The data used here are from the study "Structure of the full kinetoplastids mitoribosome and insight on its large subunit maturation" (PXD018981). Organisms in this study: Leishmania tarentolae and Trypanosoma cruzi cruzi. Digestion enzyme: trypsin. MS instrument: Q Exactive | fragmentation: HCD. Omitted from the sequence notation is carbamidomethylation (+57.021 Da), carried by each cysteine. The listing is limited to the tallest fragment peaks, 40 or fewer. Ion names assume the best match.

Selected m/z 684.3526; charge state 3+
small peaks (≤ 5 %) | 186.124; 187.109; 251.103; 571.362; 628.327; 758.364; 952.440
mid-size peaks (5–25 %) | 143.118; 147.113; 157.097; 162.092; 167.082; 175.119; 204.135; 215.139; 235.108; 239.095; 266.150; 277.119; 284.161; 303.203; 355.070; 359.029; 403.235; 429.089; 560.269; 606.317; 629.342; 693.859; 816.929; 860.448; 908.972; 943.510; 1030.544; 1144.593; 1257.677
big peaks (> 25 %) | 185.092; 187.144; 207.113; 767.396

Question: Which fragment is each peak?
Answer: 147.11 is y1; 157.10 is int(VG); 167.08 is int(PS-H2O); 185.09 is int(PS); 186.12 is y2-H2O; 187.11 is y2-NH3; 204.14 is y2; 207.11 is a2; 235.11 is b2; 266.15 is int(PSV-H2O); 277.12 is int(FE); 284.16 is int(PSV); 303.20 is y3; 560.27 is int(PSVFE); 606.32 is y16 3+; 629.34 is y11 2+; 693.86 is y12 2+; 767.40 is y13 2+; 816.93 is y14 2+; 860.45 is y15 2+; 908.97 is y16 2+; 943.51 is y8; 1030.54 is y9; 1144.59 is y10; 1257.68 is y11

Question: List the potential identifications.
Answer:
1. SFPSVFELNSPSRWNVGK	99%